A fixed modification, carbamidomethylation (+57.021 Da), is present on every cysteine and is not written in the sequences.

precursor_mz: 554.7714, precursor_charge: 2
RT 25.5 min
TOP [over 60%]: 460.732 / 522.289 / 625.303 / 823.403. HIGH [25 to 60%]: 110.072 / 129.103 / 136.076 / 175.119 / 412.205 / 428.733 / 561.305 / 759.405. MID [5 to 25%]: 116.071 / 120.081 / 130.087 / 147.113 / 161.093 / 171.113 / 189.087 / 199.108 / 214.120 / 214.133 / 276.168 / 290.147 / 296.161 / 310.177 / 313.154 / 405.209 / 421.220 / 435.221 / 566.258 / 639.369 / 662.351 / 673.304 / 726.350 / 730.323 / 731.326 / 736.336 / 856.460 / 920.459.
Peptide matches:
* TSPPTPAM(+15.99)YK, near certain, 99%
PTMs: oxidation on M8
Matched intensity: 66%
Taxon: Homo sapiens
Neutral mass: 1107.528 Da
Order not shown by the fragments: T1-S2, P6-M8
Marked peaks: y1-H2O = 129.103; y1-NH3 = 130.087; Y immonium = 136.076; y1 = 147.113; a2 = 161.093; int. PT-CO = 171.113; b2 = 189.087; int. PT = 199.108; int. PPT = 296.161; y2 = 310.177; y5++ = 313.154; y7++ = 412.205; y8-CH4SO++ = 428.733; y8++ = 460.732; y5-CH4SO = 561.305; y5 = 625.303; y6-CH4SO = 662.351; y6 = 726.350; y7-CH4SO = 759.405; y7 = 823.403; y8-CH4SO = 856.460; y8 = 920.459

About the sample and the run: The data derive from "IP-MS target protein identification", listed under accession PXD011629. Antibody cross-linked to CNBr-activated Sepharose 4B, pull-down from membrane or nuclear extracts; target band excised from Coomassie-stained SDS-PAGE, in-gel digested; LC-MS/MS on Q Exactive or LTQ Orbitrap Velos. Conditions of this sample: material: SDS-PAGE gel band of immunoprecipitate; treatment: immunoprecipitation with monoclonal antibody; extract: antibody pull-down, in-gel digest. Cleaved with trypsin. Fragmentation: HCD.